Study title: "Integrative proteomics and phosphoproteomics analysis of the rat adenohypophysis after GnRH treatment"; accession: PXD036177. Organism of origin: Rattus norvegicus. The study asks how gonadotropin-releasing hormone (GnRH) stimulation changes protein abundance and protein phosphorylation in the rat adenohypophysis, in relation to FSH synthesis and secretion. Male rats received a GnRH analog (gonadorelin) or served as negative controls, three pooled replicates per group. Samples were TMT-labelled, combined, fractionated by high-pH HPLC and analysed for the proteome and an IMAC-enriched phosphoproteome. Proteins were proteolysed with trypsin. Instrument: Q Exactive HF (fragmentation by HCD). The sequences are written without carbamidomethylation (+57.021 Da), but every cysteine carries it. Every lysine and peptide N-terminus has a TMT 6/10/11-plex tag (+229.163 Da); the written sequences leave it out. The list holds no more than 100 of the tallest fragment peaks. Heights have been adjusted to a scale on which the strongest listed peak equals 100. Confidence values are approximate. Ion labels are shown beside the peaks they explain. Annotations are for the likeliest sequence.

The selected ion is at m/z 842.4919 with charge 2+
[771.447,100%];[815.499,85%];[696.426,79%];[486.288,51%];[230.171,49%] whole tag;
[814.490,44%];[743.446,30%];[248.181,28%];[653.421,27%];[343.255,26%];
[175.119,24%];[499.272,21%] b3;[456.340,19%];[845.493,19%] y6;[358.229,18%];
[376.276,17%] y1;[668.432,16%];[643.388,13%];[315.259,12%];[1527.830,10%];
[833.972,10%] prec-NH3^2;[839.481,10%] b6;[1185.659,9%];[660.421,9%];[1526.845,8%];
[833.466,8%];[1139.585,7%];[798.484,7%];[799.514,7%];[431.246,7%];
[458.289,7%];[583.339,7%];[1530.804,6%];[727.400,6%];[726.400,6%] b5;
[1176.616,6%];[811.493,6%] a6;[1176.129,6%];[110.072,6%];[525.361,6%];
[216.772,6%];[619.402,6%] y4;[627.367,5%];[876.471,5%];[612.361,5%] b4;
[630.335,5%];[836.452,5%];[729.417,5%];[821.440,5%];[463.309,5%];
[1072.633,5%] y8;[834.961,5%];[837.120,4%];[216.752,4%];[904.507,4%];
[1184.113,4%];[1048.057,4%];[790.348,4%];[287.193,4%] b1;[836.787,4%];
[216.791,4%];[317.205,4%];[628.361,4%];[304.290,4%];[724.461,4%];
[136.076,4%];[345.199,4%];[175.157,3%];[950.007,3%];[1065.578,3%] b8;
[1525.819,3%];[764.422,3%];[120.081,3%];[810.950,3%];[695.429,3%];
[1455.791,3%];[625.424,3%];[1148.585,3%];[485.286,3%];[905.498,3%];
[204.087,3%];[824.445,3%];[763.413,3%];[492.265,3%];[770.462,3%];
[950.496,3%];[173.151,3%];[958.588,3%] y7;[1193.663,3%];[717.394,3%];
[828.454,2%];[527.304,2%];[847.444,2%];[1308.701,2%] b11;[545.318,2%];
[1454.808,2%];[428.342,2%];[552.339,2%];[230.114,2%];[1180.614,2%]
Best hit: GPDINLPEGSVK (confidence 0.90)
Modifications: only the fixed ones
Formula: C69[13C]8H128N16[15N]2O23
Monoisotopic mass: 1682.9609 Da
Mass error: +5.0 ppm
From protein: AHNAK nucleoprotein (Ahnak, A0ABK0LFP9)
Residues: 714-725
Species: Rattus norvegicus